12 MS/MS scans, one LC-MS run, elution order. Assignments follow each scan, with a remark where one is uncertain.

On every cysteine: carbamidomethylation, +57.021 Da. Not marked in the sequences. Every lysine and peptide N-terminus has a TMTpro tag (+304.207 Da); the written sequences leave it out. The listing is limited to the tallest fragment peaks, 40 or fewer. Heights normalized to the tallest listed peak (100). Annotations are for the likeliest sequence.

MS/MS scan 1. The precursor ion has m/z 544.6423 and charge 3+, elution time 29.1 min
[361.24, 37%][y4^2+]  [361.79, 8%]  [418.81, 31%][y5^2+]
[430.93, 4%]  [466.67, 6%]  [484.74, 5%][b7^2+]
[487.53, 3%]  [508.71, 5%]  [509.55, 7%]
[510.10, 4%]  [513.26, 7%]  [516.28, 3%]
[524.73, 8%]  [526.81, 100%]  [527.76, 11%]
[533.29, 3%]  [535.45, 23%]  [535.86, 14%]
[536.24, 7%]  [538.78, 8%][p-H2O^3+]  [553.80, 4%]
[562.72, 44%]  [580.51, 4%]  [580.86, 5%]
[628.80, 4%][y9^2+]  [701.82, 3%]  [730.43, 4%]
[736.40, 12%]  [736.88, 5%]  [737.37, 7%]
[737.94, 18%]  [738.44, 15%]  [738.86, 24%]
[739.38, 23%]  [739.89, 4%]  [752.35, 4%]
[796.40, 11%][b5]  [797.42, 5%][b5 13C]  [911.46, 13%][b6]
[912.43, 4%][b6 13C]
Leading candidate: AHPADDGGKR
ID confidence: 95%

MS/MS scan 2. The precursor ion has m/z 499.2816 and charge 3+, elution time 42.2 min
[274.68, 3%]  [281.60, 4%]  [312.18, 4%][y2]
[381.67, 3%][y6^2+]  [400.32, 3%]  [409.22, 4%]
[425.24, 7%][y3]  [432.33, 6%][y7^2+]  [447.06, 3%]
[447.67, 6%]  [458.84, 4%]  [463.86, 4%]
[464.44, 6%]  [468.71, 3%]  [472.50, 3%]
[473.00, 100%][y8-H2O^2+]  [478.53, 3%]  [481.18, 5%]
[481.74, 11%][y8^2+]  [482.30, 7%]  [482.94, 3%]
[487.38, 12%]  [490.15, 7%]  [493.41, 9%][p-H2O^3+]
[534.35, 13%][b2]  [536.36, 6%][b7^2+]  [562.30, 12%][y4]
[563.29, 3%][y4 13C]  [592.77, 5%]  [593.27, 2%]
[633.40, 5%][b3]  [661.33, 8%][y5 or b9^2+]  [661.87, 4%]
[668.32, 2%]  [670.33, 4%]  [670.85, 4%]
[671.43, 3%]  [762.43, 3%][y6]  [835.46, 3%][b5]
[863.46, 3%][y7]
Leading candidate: NDVTTVHLHR
ID confidence: 99%

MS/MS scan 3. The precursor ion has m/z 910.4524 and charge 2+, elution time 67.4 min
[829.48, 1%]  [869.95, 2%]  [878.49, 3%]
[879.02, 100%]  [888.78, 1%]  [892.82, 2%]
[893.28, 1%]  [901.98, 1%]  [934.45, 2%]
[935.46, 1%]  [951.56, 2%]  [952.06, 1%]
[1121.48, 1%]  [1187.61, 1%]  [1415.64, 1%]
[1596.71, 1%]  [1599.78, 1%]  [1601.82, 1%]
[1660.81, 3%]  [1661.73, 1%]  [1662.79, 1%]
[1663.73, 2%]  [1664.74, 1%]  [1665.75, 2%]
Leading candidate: TFM[Oxidation]GEGGGEAFQIR
ID confidence: 50%
Could also be: TFM[Oxidation]GEGGGEAFQLR - 10%
The sequence fits with Ile and with Leu.

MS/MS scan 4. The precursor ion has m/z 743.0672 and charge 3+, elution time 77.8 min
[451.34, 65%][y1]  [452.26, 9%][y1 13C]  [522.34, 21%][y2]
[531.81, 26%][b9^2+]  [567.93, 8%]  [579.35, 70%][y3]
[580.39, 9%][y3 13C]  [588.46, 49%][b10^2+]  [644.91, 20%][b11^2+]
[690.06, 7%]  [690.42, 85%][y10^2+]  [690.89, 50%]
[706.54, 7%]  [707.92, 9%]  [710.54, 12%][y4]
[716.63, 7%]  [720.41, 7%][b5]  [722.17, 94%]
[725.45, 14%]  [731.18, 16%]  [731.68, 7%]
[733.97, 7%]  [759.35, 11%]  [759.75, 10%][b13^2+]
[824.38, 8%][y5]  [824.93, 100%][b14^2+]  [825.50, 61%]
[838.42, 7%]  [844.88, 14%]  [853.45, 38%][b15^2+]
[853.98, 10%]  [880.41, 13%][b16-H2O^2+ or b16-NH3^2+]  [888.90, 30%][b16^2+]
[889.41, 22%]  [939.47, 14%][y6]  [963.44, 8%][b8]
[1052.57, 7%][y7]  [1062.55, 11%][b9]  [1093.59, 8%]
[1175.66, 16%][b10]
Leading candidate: ATDGAGADVILDNMGAK
ID confidence: 99%

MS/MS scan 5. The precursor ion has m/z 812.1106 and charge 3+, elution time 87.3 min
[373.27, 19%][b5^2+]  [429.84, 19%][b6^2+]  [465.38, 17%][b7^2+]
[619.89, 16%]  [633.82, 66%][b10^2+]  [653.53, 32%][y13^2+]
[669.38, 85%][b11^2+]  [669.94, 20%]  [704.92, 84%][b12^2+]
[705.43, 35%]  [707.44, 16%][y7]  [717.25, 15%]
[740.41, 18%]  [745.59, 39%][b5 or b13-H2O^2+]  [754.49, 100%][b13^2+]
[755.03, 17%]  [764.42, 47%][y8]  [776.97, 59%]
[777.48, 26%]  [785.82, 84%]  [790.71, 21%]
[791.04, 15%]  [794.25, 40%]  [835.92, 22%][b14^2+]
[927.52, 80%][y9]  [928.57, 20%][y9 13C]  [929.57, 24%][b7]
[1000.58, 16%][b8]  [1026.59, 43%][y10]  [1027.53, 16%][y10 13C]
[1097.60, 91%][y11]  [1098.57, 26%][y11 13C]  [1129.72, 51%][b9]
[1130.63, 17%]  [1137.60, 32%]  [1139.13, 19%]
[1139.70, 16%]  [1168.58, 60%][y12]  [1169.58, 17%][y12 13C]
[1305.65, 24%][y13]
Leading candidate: AVQAALAAEHAAVYGYGVVGGR
ID confidence: 99%

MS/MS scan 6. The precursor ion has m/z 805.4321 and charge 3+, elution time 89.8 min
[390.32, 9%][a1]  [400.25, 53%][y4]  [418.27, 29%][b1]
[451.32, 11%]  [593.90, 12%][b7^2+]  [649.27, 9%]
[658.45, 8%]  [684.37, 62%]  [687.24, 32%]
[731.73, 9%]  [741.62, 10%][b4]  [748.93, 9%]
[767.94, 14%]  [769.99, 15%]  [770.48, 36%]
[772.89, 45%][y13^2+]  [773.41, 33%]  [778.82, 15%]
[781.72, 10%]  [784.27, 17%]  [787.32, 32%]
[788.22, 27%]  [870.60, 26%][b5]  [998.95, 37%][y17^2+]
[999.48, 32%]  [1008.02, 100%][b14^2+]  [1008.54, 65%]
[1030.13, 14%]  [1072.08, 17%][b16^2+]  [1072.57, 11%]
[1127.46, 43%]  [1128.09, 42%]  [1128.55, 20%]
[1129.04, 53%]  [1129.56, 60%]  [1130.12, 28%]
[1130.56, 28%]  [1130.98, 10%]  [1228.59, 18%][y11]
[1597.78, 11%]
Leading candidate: LPLLECRPLTEWSDGAPR
ID confidence: 90%

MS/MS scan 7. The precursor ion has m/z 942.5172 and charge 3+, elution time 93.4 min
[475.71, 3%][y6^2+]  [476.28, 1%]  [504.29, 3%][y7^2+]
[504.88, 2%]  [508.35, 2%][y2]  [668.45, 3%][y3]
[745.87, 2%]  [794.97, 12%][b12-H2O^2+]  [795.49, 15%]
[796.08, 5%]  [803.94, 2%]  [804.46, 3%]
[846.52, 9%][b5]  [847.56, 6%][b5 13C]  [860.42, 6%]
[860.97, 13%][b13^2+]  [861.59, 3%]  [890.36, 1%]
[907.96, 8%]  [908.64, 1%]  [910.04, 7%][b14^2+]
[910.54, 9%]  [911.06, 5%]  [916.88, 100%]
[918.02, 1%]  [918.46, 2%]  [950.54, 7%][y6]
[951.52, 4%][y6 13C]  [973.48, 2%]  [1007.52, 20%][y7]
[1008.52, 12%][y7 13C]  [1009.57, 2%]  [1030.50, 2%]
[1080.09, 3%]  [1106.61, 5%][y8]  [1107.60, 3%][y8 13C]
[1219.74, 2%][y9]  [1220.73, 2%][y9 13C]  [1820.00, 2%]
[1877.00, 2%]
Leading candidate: LSVEIPDNSFTVIVGPNACGK
ID confidence: 90%

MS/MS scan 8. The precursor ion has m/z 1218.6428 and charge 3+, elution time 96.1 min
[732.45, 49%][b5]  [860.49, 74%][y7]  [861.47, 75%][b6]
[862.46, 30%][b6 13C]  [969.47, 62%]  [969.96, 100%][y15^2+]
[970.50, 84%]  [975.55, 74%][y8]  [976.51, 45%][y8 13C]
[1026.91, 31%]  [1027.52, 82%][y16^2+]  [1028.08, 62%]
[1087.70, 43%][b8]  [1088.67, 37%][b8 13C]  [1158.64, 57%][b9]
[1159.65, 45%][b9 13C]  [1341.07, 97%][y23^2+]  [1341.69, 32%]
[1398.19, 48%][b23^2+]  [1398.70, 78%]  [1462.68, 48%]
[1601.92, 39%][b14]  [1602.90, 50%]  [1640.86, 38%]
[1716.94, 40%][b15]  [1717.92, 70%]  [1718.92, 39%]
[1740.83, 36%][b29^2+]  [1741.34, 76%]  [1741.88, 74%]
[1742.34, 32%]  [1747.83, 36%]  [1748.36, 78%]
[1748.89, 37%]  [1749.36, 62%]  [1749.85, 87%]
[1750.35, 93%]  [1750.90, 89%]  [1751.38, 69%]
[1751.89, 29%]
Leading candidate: AGAIDELLASGALDDSSGLAKDDIQSELDR
ID confidence: 90%

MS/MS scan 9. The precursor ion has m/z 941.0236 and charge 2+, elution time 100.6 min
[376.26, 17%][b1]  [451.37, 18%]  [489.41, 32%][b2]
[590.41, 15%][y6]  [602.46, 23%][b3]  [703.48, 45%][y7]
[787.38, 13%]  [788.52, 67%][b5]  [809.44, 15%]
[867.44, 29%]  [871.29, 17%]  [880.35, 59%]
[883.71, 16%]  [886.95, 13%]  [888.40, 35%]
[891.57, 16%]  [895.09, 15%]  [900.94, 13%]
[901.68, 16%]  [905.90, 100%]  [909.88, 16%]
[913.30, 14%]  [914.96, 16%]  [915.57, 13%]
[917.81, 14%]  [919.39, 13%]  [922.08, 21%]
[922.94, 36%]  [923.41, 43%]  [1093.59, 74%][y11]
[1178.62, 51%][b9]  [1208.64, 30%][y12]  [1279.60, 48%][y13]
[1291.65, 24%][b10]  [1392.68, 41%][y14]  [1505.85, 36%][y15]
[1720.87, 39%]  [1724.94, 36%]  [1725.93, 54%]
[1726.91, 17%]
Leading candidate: AILADFGADIAGLSSR
ID confidence: 90%

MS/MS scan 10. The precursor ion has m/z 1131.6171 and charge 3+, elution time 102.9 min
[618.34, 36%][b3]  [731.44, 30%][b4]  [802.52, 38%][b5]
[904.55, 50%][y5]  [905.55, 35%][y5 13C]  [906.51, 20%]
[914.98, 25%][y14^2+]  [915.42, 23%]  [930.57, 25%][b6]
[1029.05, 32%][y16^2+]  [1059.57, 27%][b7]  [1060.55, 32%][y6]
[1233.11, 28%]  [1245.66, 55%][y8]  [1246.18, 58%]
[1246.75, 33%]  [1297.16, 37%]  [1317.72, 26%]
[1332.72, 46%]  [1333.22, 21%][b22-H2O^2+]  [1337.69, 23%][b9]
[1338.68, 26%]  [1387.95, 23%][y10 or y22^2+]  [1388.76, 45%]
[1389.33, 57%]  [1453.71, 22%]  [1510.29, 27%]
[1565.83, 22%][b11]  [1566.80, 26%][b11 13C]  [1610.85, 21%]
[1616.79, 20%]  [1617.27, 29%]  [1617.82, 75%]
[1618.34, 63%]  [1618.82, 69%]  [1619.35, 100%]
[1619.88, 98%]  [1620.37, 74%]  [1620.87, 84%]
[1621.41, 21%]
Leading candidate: ALELAQEYDLDLVEVAANARPPVCK
ID confidence: 90%

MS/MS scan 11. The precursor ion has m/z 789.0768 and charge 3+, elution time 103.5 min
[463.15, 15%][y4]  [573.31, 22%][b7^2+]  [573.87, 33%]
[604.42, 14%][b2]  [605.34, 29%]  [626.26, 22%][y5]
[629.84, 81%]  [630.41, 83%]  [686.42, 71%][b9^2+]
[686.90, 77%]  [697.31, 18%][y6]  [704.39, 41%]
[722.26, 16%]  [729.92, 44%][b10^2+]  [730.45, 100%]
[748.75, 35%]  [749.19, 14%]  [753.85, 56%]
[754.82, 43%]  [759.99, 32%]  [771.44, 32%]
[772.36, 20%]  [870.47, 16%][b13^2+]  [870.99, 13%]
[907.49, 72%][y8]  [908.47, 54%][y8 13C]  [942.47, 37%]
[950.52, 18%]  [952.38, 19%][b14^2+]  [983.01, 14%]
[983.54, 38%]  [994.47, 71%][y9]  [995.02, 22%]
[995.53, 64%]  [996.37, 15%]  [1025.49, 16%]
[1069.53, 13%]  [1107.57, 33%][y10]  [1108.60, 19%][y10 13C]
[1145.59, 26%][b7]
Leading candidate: WLPDAEEIISPLAYACGR
ID confidence: 75%
Could also be: WLPDAEELISPLAYACGR - 15%
The sequence fits with Ile and with Leu.

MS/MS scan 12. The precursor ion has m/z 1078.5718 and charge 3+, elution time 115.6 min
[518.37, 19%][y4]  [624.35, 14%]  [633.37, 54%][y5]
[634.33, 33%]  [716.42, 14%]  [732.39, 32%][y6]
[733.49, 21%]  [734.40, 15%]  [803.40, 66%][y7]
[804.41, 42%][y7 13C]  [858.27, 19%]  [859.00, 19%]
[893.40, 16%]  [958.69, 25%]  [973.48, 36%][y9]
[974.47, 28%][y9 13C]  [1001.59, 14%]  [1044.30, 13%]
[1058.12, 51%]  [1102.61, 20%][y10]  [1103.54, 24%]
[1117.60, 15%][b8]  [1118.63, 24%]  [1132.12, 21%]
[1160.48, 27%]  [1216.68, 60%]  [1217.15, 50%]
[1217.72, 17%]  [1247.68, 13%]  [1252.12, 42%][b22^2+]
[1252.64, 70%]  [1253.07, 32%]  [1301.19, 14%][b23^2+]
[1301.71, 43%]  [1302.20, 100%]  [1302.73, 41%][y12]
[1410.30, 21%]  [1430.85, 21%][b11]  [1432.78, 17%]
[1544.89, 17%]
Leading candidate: TDADLALLEALLDGSESIEGLAVDTELR
ID confidence: 90%

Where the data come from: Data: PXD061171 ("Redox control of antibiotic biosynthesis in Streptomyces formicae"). Organism: Streptomyces formicae. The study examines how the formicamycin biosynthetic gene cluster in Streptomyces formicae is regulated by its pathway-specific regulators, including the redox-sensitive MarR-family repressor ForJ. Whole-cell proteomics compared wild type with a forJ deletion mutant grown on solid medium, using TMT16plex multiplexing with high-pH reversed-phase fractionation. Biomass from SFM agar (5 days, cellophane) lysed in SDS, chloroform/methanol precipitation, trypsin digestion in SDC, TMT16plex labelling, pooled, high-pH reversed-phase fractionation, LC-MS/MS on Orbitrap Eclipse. Recorded for this sample: material: whole-cell biomass; medium: SFM agar; time: 5 days growth. The proteins had been digested by trypsin. Fragmentation was carried out by CID, with Orbitrap Eclipse as the instrument. MS2 resolution: low (0.5 m/z tolerance).